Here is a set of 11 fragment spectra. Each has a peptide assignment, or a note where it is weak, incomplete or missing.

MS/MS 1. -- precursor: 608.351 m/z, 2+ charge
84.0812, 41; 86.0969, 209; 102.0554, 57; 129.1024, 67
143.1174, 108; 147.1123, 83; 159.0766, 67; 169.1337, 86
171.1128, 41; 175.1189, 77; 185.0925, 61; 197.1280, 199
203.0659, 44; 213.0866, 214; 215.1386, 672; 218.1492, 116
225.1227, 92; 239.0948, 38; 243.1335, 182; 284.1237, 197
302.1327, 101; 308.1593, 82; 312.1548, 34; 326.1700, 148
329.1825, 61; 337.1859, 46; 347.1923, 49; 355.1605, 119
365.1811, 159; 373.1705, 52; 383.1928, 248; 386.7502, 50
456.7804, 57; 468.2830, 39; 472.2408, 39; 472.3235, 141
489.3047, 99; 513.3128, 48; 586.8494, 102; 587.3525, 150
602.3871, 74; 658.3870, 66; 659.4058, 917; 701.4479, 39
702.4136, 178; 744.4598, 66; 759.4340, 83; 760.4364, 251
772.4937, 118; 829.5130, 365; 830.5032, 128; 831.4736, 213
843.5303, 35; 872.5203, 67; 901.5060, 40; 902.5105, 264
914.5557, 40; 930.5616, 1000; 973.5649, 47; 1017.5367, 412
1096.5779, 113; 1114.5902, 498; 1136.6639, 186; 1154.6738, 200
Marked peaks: 147.11 (y1) | 218.15 (y2) | 347.19 (y3) | 744.46 (y6) | 843.53 (y7) | 914.56 (y8) | 203.07 (b2) | 302.13 (b3) | 373.17 (b4) | 472.24 (b5) | 129.10 (y1-H2O) | 329.18 (y3-H2O) | 284.12 (b3-H2O) | 355.16 (b4-H2O) | 84.08 (Imm-K-NH3) | 86.10 (Imm-L/I) | 102.06 (Imm-E)
Peptide call: SDVAVLK(carb)IEAK (confidence 0.40)

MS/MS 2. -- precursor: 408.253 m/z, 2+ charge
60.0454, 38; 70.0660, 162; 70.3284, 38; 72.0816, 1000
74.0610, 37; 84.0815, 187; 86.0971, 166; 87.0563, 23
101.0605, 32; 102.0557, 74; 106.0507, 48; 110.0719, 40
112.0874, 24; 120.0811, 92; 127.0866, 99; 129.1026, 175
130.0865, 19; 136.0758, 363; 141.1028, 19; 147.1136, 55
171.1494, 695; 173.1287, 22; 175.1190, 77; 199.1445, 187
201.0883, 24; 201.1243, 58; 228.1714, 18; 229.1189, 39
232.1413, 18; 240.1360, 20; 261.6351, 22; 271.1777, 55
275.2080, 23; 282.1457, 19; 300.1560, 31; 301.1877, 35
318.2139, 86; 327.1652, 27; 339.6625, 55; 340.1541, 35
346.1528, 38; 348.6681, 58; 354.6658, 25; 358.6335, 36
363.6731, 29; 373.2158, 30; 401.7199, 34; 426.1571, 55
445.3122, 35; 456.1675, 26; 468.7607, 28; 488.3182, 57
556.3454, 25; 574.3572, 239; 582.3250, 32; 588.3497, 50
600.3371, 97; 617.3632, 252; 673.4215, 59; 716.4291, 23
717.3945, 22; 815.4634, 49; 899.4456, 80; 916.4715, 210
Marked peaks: 147.11 (y1) | 318.21 (y2) | 488.32 (y4) | 617.36 (y5) | 716.43 (y6) | 199.14 (b2) | 129.10 (y1-H2O) | 130.09 (y1-NH3) | 301.19 (y2-NH3) | 600.34 (y5-NH3) | 171.15 (a2) | 201.09 (internal EA) | 201.12 (internal VE-CO) | 229.12 (internal VE) | 271.18 (internal VK(carb)) | 282.15 (internal VEA-H2O) | 300.16 (internal VEA) | 72.08 (Imm-V) | 84.08 (Imm-K-NH3) | 102.06 (Imm-E)
Peptide call: VVEAVK(carb)K (confidence 0.90)
Matched intensity: 54%
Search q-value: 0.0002

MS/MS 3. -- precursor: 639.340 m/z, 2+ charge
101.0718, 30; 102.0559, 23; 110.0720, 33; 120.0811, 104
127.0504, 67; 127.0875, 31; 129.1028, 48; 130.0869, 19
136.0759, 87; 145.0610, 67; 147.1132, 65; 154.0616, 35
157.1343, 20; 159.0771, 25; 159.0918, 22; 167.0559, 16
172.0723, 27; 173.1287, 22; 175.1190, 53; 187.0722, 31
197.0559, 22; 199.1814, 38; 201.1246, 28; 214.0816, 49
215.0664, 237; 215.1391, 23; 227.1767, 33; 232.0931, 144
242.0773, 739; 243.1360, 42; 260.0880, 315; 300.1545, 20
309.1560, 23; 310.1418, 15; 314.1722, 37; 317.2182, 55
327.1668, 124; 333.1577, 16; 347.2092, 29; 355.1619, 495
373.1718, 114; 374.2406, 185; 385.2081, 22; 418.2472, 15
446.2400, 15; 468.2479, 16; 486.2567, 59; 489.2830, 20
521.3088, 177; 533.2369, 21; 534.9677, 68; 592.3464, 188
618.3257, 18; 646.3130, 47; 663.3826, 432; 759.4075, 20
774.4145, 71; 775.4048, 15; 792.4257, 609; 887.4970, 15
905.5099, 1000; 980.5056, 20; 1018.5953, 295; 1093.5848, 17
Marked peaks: 147.11 (y1) | 317.22 (y3) | 374.24 (y4) | 521.31 (y5) | 592.35 (y6) | 663.38 (y7) | 792.43 (y8) | 905.51 (y9) | 1018.60 (y10) | 260.09 (b2) | 373.17 (b3) | 486.26 (b4) | 129.10 (y1-H2O) | 130.09 (y1-NH3) | 774.41 (y8-H2O) | 775.40 (y8-NH3) | 887.50 (y9-H2O) | 242.08 (b2-H2O) | 355.16 (b3-H2O) | 468.25 (b4-H2O) | 145.06 (a1) | 232.09 (a2) | 173.13 (internal SI-CO) | 199.18 (internal IL-CO) | 201.12 (internal SI) | 215.14 (internal LE-CO) | 227.18 (internal IL) | 243.14 (internal LE) | 314.17 (internal LEA) | 333.16 (internal AFGG) | 385.21 (internal LEAA) | 102.06 (Imm-E) | 120.08 (Imm-F)
Peptide call: D(cam)SILEAAFGGIK (confidence 0.55); or (cam)-DSILEAAFGGIK (confidence 0.15)
Too few site-determining ions to place the modification firmly.

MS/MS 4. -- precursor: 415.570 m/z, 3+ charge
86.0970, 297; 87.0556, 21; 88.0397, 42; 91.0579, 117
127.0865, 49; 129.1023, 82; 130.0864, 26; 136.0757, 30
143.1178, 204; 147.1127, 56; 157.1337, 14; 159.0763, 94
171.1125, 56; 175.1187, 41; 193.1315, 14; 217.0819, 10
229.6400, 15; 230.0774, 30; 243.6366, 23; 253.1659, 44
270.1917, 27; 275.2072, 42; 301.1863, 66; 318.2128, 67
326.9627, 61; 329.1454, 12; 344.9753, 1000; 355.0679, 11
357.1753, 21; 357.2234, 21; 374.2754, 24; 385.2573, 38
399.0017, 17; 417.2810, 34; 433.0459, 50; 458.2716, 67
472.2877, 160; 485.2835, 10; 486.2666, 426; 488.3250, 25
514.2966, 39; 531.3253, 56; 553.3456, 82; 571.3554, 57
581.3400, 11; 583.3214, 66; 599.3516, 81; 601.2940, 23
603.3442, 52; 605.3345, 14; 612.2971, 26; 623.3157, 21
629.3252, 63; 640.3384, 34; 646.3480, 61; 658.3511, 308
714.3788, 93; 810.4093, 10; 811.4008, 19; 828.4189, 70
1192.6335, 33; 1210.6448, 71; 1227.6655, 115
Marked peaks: 147.11 (y1) | 318.21 (y2) | 417.28 (y3) | 531.33 (y4) | 646.35 (y5) | 270.19 (b2) | 357.22 (b3) | 486.27 (b4) | 243.64 (b4 2+) | 599.35 (b5) | 714.38 (b6) | 828.42 (b7) | 129.10 (y1-H2O) | 130.09 (y1-NH3) | 301.19 (y2-NH3) | 514.30 (y4-NH3) | 629.33 (y5-NH3) | 253.17 (b2-NH3) | 127.09 (b2-NH3 2+) | 581.34 (b5-H2O) | 810.41 (b7-H2O) | 458.27 (a4) | 571.36 (a5) | 329.15 (internal DNV) | 86.10 (Imm-L/I) | 87.06 (Imm-N) | 88.04 (Imm-D)
Peptide call: LRSEIDNVK(carb)K (confidence 0.90)
Matched intensity: 39%
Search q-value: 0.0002

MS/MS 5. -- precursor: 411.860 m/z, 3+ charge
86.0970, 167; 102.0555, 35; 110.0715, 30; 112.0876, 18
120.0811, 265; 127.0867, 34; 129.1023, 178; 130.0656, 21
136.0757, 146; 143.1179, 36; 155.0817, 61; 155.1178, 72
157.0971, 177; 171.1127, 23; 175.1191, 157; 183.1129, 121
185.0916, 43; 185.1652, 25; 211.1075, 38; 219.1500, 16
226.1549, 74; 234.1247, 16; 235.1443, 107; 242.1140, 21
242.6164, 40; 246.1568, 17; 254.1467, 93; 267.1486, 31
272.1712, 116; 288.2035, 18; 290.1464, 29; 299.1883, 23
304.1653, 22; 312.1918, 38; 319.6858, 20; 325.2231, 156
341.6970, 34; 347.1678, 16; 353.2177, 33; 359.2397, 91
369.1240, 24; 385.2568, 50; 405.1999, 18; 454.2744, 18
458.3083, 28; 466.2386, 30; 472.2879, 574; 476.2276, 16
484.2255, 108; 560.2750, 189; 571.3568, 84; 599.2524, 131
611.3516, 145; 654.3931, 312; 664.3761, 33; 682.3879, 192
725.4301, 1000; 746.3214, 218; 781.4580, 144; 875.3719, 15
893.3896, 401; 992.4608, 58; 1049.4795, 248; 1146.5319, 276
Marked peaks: 175.12 (y1) | 290.15 (y2) | 484.23 (y3) | 242.62 (y3 2+) | 599.25 (y4) | 746.32 (y5) | 893.39 (y6) | 992.46 (y7) | 1049.48 (y8) | 1146.53 (y9) | 185.09 (b2) | 242.11 (b3) | 875.37 (y6-H2O) | 157.10 (a2) | 304.17 (internal GVF) | 110.07 (Imm-H) | 112.09 (Imm-R-NH3) | 120.08 (Imm-F)
Peptide call: SPGVFFDH(cam)DR (confidence 0.50); or SPGVFFDHD(cam)R (confidence 0.25)
Too few site-determining ions to place the modification firmly.

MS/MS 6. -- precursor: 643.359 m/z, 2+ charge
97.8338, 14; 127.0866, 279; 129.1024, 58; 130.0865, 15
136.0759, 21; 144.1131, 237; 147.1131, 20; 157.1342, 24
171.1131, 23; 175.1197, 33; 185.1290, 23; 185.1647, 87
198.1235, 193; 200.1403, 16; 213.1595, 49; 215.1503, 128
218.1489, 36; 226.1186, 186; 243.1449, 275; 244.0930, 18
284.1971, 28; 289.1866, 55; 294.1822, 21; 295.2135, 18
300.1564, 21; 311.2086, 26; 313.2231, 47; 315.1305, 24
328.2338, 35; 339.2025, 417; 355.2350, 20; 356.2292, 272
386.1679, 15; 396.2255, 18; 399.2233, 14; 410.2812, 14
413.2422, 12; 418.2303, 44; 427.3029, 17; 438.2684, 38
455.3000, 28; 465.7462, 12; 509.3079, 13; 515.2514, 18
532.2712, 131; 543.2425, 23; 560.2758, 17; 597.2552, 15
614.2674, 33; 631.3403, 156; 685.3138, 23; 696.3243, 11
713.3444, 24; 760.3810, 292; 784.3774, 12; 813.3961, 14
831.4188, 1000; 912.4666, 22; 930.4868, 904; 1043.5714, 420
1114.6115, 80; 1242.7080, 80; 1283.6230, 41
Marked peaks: 147.11 (y1) | 218.15 (y2) | 289.19 (y3) | 418.23 (y4) | 532.27 (y5) | 631.34 (y6) | 760.38 (y7) | 831.42 (y8) | 930.49 (y9) | 465.75 (y9 2+) | 1043.57 (y10) | 1114.61 (y11) | 243.14 (b2) | 356.23 (b3) | 455.30 (b4) | 129.10 (y1-H2O) | 130.09 (y1-NH3) | 200.14 (y2-H2O) | 226.12 (b2-NH3) | 339.20 (b3-NH3) | 438.27 (b4-NH3) | 509.31 (b5-NH3) | 144.11 (a1) | 215.15 (a2) | 328.23 (a3) | 427.30 (a4) | 157.13 (internal AI-CO) | 171.11 (internal VA) | 185.13 (internal AI) | 185.16 (internal IV-CO) | 213.16 (internal IV) | 244.09 (internal NE) | 284.20 (internal AIV) | 300.16 (internal VAE) | 315.13 (internal NEA) | 355.24 (internal AIVA) | 386.17 (internal NEAA) | 399.22 (internal VAEV) | 413.24 (internal IVAE)
Peptide call: K(carb)AIVAEVNEAAK (confidence 0.90)
Matched intensity: 84%

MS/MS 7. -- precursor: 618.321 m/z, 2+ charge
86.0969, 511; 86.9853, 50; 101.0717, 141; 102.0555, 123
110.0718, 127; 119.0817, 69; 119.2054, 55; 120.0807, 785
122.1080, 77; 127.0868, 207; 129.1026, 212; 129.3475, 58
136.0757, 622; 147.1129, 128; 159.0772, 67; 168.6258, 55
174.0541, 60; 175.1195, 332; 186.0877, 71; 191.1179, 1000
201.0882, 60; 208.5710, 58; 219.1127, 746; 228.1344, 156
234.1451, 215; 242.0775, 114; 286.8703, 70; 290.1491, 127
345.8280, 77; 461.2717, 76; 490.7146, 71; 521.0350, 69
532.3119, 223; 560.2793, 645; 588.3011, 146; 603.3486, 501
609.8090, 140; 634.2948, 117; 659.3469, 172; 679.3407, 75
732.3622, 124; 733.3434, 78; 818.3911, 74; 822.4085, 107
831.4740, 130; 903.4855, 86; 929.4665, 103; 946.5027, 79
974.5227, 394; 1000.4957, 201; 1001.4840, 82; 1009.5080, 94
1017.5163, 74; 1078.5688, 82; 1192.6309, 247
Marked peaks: 147.11 (y1) | 234.15 (y2) | 461.27 (y5) | 532.31 (y6) | 603.35 (y7) | 831.47 (y9) | 946.50 (y10) | 1017.52 (y11) | 219.11 (b2) | 290.15 (b3) | 129.10 (y1-H2O) | 929.47 (y10-NH3) | 1000.50 (y11-NH3) | 191.12 (a2) | 609.81 (prec-NH3 2+) | 228.13 (internal GAV) | 120.08 (Imm-F)
Peptide call: AFADGK(carb)AAGAVSK (confidence 0.90)
Matched intensity: 46%
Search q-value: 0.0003

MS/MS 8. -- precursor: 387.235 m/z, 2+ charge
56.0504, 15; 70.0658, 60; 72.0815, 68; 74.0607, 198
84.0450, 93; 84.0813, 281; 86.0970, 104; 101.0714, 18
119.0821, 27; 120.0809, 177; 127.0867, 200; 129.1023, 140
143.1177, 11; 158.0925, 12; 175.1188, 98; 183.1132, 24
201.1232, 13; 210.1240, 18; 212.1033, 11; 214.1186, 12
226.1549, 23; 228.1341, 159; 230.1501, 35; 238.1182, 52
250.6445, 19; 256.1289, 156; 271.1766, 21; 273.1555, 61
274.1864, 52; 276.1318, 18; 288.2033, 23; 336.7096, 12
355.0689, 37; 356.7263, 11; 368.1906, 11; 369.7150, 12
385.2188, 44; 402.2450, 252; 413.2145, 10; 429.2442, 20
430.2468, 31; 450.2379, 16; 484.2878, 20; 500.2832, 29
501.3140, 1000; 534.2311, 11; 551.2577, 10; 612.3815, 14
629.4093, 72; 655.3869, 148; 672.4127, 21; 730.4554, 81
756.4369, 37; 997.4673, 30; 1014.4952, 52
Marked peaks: 175.12 (y1) | 288.20 (y2) | 402.25 (y4) | 429.24 (b4) | 158.09 (y1-NH3) | 271.18 (y2-NH3) | 385.22 (y4-NH3) | 86.10 (Imm-L/I)
Peptide call: K(carb)LSGGIR (confidence 0.35)

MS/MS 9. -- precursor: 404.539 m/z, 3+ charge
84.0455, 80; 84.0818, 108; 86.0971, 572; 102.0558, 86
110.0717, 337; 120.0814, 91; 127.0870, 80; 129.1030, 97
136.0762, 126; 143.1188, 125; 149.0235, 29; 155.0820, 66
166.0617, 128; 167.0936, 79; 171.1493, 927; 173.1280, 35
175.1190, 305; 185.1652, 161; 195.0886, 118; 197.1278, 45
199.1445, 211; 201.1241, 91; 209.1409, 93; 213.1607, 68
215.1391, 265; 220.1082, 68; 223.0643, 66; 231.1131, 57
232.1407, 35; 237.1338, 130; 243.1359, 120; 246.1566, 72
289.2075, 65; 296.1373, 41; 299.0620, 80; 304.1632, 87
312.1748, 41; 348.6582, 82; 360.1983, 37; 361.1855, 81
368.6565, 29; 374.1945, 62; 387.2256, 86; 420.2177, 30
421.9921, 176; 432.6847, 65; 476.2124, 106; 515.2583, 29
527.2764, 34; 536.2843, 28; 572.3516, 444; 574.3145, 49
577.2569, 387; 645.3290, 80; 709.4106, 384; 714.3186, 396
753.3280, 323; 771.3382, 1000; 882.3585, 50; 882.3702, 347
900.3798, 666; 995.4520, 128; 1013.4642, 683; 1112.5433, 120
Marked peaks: 175.12 (y1) | 361.19 (y2) | 476.21 (y3) | 577.26 (y4) | 714.32 (y5) | 771.34 (y6) | 900.38 (y7) | 1013.46 (y8) | 1112.54 (y9) | 199.14 (b2) | 348.66 (y5-H2O 2+) | 753.33 (y6-H2O) | 882.37 (y7-H2O) | 995.45 (y8-H2O) | 171.15 (a2) | 167.09 (internal GH-CO) | 185.17 (internal VL-CO) | 195.09 (internal GH) | 213.16 (internal VL) | 215.14 (internal LE-CO) | 243.14 (internal LE) | 296.14 (internal GHT) | 84.05 (Imm-E-H2O) | 86.10 (Imm-L/I) | 102.06 (Imm-E) | 110.07 (Imm-H)
Peptide call: VVLEGHTDE(cam)R (confidence 0.40); or VVLEGHTD(cam)ER (confidence 0.35)
Too few site-determining ions to place the modification firmly.

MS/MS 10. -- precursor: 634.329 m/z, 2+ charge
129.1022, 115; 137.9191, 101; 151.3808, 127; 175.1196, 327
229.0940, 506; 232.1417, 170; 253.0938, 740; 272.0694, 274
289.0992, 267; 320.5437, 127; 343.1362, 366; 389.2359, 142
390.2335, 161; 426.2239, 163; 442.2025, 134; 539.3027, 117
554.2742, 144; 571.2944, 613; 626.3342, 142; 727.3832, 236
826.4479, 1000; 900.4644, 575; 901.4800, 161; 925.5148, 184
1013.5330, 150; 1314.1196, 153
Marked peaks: 175.12 (y1) | 232.14 (y2) | 426.22 (y3) | 539.30 (y4) | 626.33 (y5) | 727.38 (y6) | 826.45 (y7) | 925.51 (y8) | 229.09 (b2) | 343.14 (b3) | 442.20 (b4)
Peptide call: NNNVVTSIH(cam)GR (confidence 0.90)
Matched intensity: 47%
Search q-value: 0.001

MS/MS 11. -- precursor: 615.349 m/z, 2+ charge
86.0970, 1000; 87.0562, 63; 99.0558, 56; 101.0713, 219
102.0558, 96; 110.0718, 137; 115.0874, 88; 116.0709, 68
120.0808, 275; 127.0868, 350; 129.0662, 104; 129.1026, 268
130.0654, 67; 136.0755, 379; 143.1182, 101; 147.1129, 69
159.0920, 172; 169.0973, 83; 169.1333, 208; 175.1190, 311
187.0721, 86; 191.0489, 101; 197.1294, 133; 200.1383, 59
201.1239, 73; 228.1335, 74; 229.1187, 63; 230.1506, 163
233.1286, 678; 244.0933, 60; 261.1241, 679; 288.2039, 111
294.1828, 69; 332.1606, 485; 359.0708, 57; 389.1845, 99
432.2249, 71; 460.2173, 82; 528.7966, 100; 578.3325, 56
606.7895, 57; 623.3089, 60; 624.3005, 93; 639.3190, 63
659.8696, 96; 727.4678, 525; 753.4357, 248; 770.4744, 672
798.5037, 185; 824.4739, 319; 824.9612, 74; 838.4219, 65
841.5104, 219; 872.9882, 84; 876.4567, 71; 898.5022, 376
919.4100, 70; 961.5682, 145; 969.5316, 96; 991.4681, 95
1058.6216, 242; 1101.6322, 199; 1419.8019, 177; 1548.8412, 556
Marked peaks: 147.11 (y1) | 770.47 (y6) | 841.51 (y7) | 1101.63 (y9) | 129.07 (b2) | 389.18 (b4) | 460.22 (b5) | 129.10 (y1-H2O) | 753.44 (y6-NH3) | 824.47 (y7-NH3) | 578.33 (y10-NH3 2+) | 101.07 (a2) | 432.22 (a5) | 332.16 (internal APY) | 86.10 (Imm-L/I) | 102.06 (Imm-E) | 136.08 (Imm-Y)
Peptide call: GAPYAPLLEK(carb)K (confidence 0.35)

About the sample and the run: The sample was sourced from Pseudomonas aeruginosa BWHPSA046. The proteins underwent trypsin digestion. MS/MS acquired on Q Exactive Plus. Processing: isotope clusters collapsed and converted to charge 1; other peaks left as measured.